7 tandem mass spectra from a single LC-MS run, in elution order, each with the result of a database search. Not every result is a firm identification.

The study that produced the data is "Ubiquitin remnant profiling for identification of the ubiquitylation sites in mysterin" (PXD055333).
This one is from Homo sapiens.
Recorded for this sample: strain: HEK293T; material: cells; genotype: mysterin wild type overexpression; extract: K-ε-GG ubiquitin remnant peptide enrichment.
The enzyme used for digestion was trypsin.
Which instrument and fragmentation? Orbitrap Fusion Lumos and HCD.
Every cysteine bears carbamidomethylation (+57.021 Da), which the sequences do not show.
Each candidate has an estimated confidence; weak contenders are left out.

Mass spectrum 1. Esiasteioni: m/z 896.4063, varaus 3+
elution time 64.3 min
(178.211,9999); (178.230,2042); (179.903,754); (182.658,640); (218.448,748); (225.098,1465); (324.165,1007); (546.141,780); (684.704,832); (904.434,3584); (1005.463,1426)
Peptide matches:
1. SHVYSLEGQDCK(+114.04)YTPMFGPEAR picked at isotope +1 (0.60)
Annotated peaks:
mz,ion
904.434,y8
1005.463,y9
225.098,b2
324.165,b3

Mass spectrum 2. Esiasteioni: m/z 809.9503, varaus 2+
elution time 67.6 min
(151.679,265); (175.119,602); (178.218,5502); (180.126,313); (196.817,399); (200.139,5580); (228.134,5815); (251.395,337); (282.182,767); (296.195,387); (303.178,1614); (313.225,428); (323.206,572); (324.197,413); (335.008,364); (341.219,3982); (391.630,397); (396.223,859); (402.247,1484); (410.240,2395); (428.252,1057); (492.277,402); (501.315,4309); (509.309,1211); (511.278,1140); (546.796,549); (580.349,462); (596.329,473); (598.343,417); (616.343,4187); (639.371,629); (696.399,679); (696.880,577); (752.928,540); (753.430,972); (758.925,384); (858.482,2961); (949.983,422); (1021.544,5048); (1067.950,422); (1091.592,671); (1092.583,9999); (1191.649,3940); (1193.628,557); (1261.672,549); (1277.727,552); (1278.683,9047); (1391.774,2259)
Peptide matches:
1. NLLSVAYKN(+0.98)VVGGQR (0.75)
2. NLLSVAYKNVVGGQ(+0.98)R (0.15)
Annotated peaks (best match):
mz,ion
175.119,y1
303.178,y2
858.482,y8
1021.544,y9
511.278,y9²⁺
1092.583,y10
546.796,y10²⁺
1191.649,y11
596.329,y11²⁺
1278.683,y12
1391.774,y13
752.928,y14²⁺
228.134,b2
341.219,b3
428.252,b4
323.206,b3-H2O
410.240,b4-H2O
509.309,b5-H2O
580.349,b6-H2O
200.139,a2
313.225,a3
753.430,y14²⁺ 13C

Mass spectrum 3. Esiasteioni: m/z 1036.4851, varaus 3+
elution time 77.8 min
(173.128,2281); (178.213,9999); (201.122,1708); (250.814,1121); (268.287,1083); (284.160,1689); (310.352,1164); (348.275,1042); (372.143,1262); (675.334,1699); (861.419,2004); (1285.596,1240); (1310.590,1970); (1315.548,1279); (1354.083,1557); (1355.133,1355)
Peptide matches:
1. TVTVSPDGSLCASGGK(+114.04)DGQAMLWDLNEGK (0.60)
Annotated peaks:
mz,ion
675.334,y6
861.419,y7
1310.590,y24²⁺
1354.083,y25²⁺
201.122,b2
284.160,b3-H2O
173.128,a2

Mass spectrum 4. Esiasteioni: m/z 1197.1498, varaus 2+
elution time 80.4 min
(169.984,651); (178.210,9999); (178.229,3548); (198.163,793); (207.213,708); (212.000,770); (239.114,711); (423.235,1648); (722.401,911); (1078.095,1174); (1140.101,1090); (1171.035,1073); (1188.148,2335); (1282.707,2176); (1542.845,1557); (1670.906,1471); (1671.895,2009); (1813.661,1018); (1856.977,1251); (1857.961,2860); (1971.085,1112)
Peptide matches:
1. HTIALWQFLSAHK(+114.04)SEQLLR picked at isotope +1 (0.90)
Annotated peaks:
mz,ion
1282.707,y10
1542.845,y12
1670.906,y13
1856.977,y14
239.114,b2
423.235,b4
722.401,b6
1188.148,p-NH3²⁺
1671.895,y13 13C

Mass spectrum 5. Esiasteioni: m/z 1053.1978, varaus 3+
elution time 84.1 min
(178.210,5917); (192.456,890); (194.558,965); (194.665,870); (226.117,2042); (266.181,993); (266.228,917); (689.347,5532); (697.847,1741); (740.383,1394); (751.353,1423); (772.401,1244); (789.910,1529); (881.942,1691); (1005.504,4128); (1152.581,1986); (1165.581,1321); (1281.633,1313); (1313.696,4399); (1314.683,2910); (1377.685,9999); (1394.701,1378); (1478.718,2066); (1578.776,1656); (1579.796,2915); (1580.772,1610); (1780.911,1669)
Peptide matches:
1. GTLK(+114.04)GHN(+0.98)GWVTQIATTPQFPDM(+15.99)ILSASR (0.90)
Annotated peaks:
mz,ion
1005.504,y9
1152.581,y10
1377.685,y12
689.347,y12²⁺
1478.718,y13
1579.796,y14
1165.581,b10
1394.701,b12
697.847,b12²⁺
789.910,b14²⁺
1780.911,b16
1313.696,y12-CH4SO
881.942,b16-H2O²⁺

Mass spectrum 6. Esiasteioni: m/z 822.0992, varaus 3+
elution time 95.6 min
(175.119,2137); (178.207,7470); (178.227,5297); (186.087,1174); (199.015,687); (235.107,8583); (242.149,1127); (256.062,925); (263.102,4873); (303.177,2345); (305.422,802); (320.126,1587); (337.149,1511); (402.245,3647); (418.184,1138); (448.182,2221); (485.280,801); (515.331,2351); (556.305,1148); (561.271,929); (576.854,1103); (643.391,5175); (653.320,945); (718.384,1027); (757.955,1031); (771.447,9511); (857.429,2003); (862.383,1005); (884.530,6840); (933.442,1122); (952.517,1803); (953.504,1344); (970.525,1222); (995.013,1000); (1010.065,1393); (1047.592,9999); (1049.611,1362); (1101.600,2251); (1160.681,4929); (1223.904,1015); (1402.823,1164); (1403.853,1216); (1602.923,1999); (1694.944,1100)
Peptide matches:
1. DFGQLSDVAEK(+114.04)LYIQQIVQR (0.99)
Annotated peaks:
mz,ion
175.119,y1
303.177,y2
402.245,y3
515.331,y4
643.391,y5
771.447,y6
884.530,y7
1047.592,y8
1160.681,y9
1402.823,y10
1602.923,y12
952.517,y15²⁺
1101.600,y18²⁺
263.102,b2
320.126,b3
448.182,b4
561.271,b5
862.383,b8
933.442,b9
235.107,a2
186.087,internal GQ
242.149,internal QL

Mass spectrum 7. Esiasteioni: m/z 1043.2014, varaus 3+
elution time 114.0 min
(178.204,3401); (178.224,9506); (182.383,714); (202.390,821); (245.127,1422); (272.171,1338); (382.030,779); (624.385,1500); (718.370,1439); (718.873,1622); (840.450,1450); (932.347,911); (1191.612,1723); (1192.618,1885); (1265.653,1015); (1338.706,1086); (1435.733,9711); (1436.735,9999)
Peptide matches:
1. QLDSYK(+114.04)N(+0.98)GFLNLALPFFGFSEPLAAPR (0.50)
2. QLDSYK(+114.04)NGFLN(+0.98)LALPFFGFSEPLAAPR (0.10)
Annotated peaks (best match):
mz,ion
272.171,y2
624.385,y6
840.450,y8
1191.612,y11
1435.733,y13
718.370,y13²⁺
718.873,y13²⁺ 13C
1192.618,y11 13C
1436.735,y13 13C